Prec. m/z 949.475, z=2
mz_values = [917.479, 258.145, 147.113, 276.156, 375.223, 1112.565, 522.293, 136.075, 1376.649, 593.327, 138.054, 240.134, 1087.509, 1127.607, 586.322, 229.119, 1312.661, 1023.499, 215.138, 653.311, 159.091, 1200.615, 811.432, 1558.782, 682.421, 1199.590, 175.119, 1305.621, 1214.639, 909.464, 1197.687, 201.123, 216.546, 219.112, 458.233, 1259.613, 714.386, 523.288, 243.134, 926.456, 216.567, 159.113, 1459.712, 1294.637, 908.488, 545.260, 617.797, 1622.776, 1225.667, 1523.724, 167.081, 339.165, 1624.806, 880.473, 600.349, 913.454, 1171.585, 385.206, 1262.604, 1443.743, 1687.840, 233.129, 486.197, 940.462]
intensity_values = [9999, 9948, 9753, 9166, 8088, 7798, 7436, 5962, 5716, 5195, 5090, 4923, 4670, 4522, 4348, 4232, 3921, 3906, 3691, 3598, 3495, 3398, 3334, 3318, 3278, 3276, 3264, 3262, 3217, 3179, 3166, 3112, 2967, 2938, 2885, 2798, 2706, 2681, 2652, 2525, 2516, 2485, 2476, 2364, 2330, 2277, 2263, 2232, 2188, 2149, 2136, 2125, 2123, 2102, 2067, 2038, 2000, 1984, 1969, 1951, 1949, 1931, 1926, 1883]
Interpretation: EQLKAVM[Carbamidomethyl]DDFAAFVEK
Posterior probability: 50%
Could also be: EQLK[Carbamidomethyl]AVMDDFAAFVEK - 15%; another sequence or form - 35%
Measured neutral mass: 1896.935 Da
Fragment assignments for the first candidate: y(1) = 147.11, y(2) = 276.16, y(3) = 375.22, y(4) = 522.29, y(5) = 593.33, y(7) = 811.43, y(8) = 926.46, b(9) = 1087.51, b(10)²⁺ = 617.80, b(11) = 1305.62, b(11)²⁺ = 653.31, b(12) = 1376.65, b(13) = 1523.72, b(14) = 1622.78, y(2)-H2O = 258.15, prec-H2O²⁺ = 940.46

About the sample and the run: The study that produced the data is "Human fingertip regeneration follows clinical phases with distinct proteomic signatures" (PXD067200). Taxon: Homo sapiens. Conditions of this sample: material: wound fluid; clinical group: fingertip amputation wound; treatment: silicone finger cap. Cleavage enzyme: trypsin. What were the spectra measured on? Q Exactive HF.